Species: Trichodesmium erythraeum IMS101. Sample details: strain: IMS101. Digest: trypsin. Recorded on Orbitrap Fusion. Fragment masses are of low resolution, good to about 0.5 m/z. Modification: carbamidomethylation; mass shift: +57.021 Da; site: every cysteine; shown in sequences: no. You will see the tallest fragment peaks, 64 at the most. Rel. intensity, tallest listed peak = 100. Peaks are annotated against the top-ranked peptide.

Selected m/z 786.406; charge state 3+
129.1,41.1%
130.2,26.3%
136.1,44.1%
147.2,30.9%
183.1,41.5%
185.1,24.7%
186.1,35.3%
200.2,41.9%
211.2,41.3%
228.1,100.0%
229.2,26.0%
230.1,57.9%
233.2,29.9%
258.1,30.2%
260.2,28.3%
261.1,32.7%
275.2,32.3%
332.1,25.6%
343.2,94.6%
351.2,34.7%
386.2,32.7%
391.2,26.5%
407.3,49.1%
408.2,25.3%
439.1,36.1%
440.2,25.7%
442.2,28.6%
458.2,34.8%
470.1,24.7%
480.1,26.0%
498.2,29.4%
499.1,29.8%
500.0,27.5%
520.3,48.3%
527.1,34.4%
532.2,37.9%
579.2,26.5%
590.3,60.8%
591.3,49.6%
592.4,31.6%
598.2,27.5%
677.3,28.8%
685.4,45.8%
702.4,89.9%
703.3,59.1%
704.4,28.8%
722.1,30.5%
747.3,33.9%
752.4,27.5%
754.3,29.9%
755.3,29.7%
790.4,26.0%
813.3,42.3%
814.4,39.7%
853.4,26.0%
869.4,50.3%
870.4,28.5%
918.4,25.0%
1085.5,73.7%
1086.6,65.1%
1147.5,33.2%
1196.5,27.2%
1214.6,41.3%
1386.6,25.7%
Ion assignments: 147.2: y_1; 260.2: y_2; 407.3: y_3; 520.3: y_4; 591.3: y_5; 754.3: y_6; 869.4: y_7; 1085.5: y_9; 228.1: b_2; 391.2: b_3; 129.1: y_1-18; 1196.5: y_10-17; 598.2: y_10-18^2; 200.2: a_2; 677.3: a_6; 136.1: imm. Y; 870.4: y_7 iso1
Possible peptides:
1. LNYEGKPAVTAQSEDYALFIK [very strong, 99%]
Chemical formula: C108H165N25O34
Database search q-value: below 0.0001
Source protein: Spermatogenesis-associated protein 20-like TRX domain-containing protein (Tery_0863, Q117Q5)
Position in protein: 479-499
Observed mass: 2356.196 Da